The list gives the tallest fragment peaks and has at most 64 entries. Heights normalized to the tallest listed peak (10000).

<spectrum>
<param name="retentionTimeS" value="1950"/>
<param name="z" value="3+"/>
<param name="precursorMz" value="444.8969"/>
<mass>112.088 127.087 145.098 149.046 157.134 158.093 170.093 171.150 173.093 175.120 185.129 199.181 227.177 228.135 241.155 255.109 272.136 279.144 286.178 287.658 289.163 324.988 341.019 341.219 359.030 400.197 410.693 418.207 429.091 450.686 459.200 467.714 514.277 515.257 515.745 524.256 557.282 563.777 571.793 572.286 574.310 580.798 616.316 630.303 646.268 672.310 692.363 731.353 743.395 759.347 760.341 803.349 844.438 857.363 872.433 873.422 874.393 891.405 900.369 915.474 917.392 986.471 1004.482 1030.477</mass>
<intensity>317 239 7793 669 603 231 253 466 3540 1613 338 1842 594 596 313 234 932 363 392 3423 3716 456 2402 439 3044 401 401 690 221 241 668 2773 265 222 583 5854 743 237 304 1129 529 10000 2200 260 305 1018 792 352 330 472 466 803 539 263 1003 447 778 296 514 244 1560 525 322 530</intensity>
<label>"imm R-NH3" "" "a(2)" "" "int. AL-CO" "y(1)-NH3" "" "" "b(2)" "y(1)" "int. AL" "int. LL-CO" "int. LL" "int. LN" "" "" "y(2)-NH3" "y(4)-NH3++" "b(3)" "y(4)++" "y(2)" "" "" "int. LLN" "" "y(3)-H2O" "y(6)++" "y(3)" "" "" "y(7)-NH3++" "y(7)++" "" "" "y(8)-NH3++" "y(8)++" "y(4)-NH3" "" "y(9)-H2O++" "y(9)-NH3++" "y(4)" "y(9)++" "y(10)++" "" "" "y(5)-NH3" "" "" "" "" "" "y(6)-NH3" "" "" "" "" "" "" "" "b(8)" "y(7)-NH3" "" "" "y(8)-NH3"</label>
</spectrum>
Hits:
1. TALLNMDRENR (prob. 99%)
Molecular formula: C53H93N19O19S
Precursor error: +5.5 ppm
Share of listed intensity explained: 77%
From protein: Cadherin-6 (CDH6, P55285)
Protein positions: 219-229
Measured neutral mass: 1331.669 Da

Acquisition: organism=Homo sapiens. Peptides were produced with trypsin as the protease. Precursors were fragmented using HCD.